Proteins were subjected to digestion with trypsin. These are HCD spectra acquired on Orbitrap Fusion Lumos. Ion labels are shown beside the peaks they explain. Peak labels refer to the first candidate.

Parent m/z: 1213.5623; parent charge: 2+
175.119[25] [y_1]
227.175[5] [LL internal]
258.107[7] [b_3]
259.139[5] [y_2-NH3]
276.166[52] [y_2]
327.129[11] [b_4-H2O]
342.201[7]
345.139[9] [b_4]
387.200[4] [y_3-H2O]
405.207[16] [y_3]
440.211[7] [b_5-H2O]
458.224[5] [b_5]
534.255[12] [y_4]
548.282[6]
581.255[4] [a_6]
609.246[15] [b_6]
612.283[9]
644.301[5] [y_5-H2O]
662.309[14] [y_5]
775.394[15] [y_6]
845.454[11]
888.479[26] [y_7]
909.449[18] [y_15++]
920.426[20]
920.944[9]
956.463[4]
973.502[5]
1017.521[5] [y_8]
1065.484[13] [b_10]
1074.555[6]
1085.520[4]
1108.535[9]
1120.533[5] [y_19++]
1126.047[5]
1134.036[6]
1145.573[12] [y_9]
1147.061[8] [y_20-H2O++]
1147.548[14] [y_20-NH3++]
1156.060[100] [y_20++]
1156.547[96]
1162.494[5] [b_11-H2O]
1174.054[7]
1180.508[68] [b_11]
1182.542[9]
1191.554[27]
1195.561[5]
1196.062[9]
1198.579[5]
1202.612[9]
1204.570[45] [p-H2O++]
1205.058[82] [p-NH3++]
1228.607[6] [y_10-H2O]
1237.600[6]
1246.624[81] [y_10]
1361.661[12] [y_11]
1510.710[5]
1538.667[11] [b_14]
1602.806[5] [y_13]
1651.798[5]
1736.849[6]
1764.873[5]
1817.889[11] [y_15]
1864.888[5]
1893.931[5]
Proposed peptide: DAASLESQLQDTQELLQEETR + a sodium ion in place of a proton (+21.982 Da) (site open) (high, 90%)